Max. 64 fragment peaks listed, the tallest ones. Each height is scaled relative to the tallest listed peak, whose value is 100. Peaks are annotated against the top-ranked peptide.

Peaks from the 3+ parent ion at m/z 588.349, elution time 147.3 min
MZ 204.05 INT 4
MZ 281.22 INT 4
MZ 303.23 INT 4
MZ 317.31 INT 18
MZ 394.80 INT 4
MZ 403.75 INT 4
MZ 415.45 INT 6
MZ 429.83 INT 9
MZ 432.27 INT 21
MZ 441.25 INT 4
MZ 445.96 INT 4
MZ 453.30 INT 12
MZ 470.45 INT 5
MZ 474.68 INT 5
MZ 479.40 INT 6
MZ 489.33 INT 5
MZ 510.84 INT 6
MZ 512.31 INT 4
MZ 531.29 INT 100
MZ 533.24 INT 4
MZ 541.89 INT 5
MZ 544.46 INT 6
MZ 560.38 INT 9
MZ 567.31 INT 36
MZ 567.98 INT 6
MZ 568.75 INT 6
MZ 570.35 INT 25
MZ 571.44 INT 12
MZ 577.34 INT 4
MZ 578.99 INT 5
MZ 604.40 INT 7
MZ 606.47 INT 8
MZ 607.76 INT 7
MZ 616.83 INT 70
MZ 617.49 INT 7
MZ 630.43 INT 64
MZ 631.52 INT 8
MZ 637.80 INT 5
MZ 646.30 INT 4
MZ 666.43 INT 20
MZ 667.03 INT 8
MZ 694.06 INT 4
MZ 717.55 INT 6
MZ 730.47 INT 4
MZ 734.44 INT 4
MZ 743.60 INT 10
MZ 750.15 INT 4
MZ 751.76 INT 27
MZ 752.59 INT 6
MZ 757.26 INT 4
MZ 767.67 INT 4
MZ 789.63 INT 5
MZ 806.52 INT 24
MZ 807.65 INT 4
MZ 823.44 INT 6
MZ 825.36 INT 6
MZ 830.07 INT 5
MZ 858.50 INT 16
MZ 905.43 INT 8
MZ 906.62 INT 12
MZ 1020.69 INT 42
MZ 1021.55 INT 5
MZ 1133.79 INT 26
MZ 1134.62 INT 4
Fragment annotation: nothing assigned
Candidate sequences: unknown
Measured neutral mass: 1762.025 Da

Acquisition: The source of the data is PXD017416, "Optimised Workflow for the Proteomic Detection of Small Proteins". The biological source of the sample is Bacillus subtilis subsp. subtilis str. 168. Digestion was done with trypsin. Which fragmentation method? CID. Expect fragment mass errors of up to 0.5 m/z.